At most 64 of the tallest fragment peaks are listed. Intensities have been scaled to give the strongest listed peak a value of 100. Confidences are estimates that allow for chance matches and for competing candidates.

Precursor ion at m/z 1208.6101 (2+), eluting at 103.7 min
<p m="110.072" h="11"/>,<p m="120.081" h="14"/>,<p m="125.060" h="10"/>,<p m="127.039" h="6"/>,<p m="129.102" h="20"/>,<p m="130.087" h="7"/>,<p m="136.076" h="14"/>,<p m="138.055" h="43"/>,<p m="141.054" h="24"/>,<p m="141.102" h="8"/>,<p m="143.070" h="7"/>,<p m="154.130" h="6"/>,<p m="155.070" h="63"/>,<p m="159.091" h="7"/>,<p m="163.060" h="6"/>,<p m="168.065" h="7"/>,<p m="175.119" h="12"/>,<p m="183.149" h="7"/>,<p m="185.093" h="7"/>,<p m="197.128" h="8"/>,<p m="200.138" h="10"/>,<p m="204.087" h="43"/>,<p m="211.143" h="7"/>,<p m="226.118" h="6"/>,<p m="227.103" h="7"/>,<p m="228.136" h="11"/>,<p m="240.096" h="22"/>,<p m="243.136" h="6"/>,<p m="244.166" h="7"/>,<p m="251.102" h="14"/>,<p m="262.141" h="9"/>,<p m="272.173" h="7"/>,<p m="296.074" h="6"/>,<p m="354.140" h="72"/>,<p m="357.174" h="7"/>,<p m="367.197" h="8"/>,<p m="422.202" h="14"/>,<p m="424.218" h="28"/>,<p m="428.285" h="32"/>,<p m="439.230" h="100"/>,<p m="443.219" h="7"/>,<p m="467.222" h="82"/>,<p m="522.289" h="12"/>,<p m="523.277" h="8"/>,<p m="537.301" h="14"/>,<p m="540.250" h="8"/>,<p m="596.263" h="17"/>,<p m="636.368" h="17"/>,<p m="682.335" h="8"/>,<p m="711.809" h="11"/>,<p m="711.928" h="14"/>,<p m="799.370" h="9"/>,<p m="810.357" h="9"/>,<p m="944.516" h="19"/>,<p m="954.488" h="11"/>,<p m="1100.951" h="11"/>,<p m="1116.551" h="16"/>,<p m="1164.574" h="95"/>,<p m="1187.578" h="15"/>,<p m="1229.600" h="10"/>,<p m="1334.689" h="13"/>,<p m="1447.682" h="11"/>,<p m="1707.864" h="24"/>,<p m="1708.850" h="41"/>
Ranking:
1. [Gln->pyro-Glu]-QQNIELPEFGHYATGILFLDK - 90%
Modifications: cyclisation to pyroglutamate on the N-terminus
Calculated monoisotopic mass: 2415.2111 Da
Bond coverage: 7 of 20
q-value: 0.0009
From protein: glutamate synthase (NADH) (LOC413372, A0A7M7L285)
Taxon: Apis mellifera
Stretches of unproven order: Q1-Q2, P7-L17, F18-L19, D20-K21
Annotated peaks: 110.072 = immonium H, 120.081 = immonium F, 129.102 = y1-H2O, 130.087 = y1-NH3, 136.076 = immonium Y, 240.096 = b2, 262.141 = y2, 354.140 = b3, 357.174 = internal NIE, 439.230 = a4, 467.222 = b4, 522.289 = y4, 596.263 = b5, 711.809 = b12-NH3 2+, 1707.864 = y15

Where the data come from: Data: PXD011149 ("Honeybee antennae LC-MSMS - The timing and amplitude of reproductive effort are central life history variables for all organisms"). Sample species: Apis mellifera. Protease used: trypsin. Instrument = Q Exactive.